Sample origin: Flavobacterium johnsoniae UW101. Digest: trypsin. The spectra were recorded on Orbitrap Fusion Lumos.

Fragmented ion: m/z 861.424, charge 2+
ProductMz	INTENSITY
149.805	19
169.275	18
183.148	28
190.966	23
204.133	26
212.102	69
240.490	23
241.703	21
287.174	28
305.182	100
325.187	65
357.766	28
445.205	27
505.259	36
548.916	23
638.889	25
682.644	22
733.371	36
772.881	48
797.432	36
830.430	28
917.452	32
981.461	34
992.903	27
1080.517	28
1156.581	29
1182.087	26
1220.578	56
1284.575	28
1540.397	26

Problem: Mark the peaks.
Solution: {"y2": 204.133, "y3": 305.182, "y5": 505.259, "y7": 733.371, "y9": 981.461, "y10": 1080.517, "y12": 1284.575, "b3": 325.187, "y3-H2O": 287.174, "y9-CH4SO": 917.452, "y12-CH4SO": 1220.578, "a2": 183.148, "int(PN)": 212.102}

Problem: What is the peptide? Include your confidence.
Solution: IPNLGM(+15.99)VTM(+15.99)LDAETGK
P(correct): 99%
Lower-ranked matches: -

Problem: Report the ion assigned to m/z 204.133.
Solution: The peak at m/z 204.133 comes from y2, that is, the last 2 residues (GK), charge 1+.

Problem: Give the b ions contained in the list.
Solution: b3.

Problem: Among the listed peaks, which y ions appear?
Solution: y2, y3, y5, y7, y9, y10 and y12.

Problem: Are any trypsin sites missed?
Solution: No.